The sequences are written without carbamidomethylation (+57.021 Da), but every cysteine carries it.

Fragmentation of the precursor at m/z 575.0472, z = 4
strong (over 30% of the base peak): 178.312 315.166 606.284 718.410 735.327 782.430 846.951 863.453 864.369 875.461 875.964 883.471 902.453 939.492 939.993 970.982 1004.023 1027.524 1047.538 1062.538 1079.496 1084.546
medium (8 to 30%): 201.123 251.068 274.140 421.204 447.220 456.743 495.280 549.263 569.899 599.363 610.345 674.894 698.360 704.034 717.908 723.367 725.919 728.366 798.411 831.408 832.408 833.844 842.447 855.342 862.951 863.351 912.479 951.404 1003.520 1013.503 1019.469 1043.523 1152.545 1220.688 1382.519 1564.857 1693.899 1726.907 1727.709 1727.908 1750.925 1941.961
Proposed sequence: STSQQGEESKKPAPPHPHLNK
Certainty: 0.99
Alternatives: none
Mods: none
Elemental formula: C98H157N31O33
Cleavages seen: 13 of 20
Measured neutral mass: 2296.160 Da
What each peak is: c4 = 421.204, z4 = 495.280, c5 = 549.263, c6 = 606.284, z11++ = 610.345, z19+++ = 698.360, z13++ = 717.908, z13++ iso1 = 718.410, c20+++ = 723.367, y13++ = 725.919, c7 = 735.327, z14++ = 782.430, z15++ = 846.951, c8 = 864.369, z16++ = 875.461, z16++ iso1 = 875.964, y16++ = 883.471, c17++ = 902.453, z17++ = 939.492, z17++ iso1 = 939.993, c9 = 951.404, c18++ = 970.982, z18++ = 1003.520, c19++ = 1027.524, c10 = 1079.496, c20++ = 1084.546, z11+H = 1220.688, z14+H = 1564.857, z15+H = 1693.899, z16+H = 1750.925

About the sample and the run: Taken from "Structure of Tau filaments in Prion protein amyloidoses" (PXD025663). The sample under study is from Homo sapiens. Sarkosyl-insoluble Tau from frontal cortex grey matter; urea denaturation, TCEP/chloroacetamide, trypsin/Lys-C digestion, Sep-Pak cleanup; 90 min nanoLC on 25 cm EasySpray C18, Orbitrap Fusion Lumos DDA with CID or EThcD/HCD decision tree. Sample details: material: frontal cortex; clinical group: Alzheimer disease; extract: sarkosyl-insoluble Tau fraction. The protease used was trypsin. Fragment spectra were generated by EThcD and measured on Orbitrap Fusion Lumos.